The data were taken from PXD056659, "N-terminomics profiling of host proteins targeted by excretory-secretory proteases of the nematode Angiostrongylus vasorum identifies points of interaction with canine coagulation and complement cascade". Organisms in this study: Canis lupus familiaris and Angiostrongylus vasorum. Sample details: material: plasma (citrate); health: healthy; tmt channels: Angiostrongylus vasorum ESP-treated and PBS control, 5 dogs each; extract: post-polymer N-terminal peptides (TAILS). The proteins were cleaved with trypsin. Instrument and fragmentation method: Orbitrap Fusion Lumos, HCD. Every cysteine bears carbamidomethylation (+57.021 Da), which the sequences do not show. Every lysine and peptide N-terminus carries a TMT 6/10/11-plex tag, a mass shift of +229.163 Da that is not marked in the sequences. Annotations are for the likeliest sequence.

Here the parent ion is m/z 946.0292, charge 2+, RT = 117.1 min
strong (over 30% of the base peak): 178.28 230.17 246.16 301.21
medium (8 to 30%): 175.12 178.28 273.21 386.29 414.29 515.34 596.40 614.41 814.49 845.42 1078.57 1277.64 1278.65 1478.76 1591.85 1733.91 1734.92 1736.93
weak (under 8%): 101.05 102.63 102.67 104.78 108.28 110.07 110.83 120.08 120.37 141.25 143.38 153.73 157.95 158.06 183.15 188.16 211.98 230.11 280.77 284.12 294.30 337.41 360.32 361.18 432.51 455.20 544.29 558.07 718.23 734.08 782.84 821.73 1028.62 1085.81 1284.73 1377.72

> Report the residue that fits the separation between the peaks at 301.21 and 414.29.
The gap amounts to 113.08; the matching residue is leucine or isoleucine (L/I) at residue mass 113.08.

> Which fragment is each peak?
y1+ at 175.12; y2+ at 246.16; y3+ at 361.18; y11+ at 1277.64; b1+ at 301.21; b2+ at 414.29; b3+ at 515.34; b4+ at 614.41; b6+ at 814.49; b8+ at 1028.62; b10+ at 1284.73; y7-H2O+ at 845.42; b4-H2O+ at 596.40; a1+ at 273.21; a2+ at 386.29; imm. F at 120.08; cleaved tag at 230.17; y11+ M+1 at 1278.65

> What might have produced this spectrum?
#1 ALTVAELTQQVFDAR	near certain

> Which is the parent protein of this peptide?
Tubulin beta chain (TUBB1, A0A8C0T7N2, Canis lupus), residues 283 to 297.

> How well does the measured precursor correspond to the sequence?
The theoretical value, m/z 946.0280, yields a relative error of +1.3 ppm.

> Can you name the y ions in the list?
y1, y2, y3 and y11.

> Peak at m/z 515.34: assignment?
The ion b3+ accounts for m/z 515.34: the first 3 residues (ALT), charge 1+.